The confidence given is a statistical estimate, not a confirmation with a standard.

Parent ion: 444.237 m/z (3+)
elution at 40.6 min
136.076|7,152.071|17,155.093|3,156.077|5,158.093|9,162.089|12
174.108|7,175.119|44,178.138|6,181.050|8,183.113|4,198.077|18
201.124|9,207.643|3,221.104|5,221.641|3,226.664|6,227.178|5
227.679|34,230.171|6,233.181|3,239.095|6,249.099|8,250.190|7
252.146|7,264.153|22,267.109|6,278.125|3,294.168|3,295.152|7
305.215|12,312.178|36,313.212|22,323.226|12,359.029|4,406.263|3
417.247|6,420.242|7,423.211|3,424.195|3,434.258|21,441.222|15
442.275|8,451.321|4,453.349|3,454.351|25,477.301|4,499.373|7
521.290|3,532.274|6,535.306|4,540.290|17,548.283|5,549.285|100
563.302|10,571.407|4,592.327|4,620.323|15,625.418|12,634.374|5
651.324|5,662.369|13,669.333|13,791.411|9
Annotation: 175.12 y1 +R, 312.18 y2 +H, 441.22 y3 +E, 540.29 y4 +V, 669.33 y5 +E, 434.26 b1 +(tmtpro)-E, 549.29 b2 +D, 662.37 b3 +L, 791.41 b4 +E, 158.09 y1-17, 294.17 y2-18, 295.15 y2-17, 423.21 y3-18, 424.20 y3-17, 651.32 y5-18, 406.26 a1, 521.29 a2, 634.37 a3, 249.10 int EH-18, 267.11 int EH, 305.22 cleaved tag
Suggested sequence: (tmtpro)-EDLEVEHR
Confidence: 99%
Formula: C50[13C]7H92N14[15N]2O20 | Calculated monoisotopic mass: 1329.6849 Da | Intensity explained: 48% | Bonds covered: 7 of 7 | Observed mass: 1329.689 Da

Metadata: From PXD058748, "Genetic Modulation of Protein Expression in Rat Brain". Taxonomy: Rattus norvegicus. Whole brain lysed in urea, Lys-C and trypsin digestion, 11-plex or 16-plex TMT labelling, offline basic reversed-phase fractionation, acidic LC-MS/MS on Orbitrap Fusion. Conditions of this sample: material: whole brain. Enzyme used for proteolysis: trypsin. Instrument: Orbitrap Fusion; fragmentation: HCD.